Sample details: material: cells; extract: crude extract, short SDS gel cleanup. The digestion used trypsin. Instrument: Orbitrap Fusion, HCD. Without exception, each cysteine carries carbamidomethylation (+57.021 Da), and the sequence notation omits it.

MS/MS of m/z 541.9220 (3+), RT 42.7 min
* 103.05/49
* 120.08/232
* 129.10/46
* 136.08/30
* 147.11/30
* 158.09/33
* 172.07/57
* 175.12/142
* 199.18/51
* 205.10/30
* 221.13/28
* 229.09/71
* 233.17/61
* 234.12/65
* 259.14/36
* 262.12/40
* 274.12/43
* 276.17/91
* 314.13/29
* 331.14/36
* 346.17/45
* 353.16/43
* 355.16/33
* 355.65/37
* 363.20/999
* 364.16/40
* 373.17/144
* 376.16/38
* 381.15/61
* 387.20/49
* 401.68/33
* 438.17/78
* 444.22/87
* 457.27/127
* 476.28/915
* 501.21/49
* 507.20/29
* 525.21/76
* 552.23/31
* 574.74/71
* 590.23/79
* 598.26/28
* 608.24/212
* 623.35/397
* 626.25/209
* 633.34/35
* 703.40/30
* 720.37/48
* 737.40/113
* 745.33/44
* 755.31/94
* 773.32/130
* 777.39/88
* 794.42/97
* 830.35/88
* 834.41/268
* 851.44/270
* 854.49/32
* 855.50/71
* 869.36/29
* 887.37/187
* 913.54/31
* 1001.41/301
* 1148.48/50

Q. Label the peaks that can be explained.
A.
120.08	imm. F
158.09	y1-NH3
172.07	int GN
175.12	y1
205.10	int FG
229.09	int GGN
234.12	int NF-CO
259.14	y2-NH3
262.12	int NF
276.17	y2
346.17	y3-NH3
353.16	a4
363.20	y3
376.16	int FGGN
381.15	b4
438.17	b5
476.28	y4
501.21	b11++
507.20	b6-H2O
525.21	b6
574.74	b12++
598.26	a7
608.24	b7-H2O
623.35	y5
626.25	b7
720.37	y6-NH3
737.40	y6
745.33	a8
755.31	b8-H2O
773.32	b8
777.39	y7-NH3
794.42	y7
830.35	b9
834.41	y8-NH3
851.44	y8
869.36	b10-H2O
887.37	b10
1001.41	b11
1148.48	b12

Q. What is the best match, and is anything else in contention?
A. AGDHGSTFGGNFLSTR (confidence 0.99)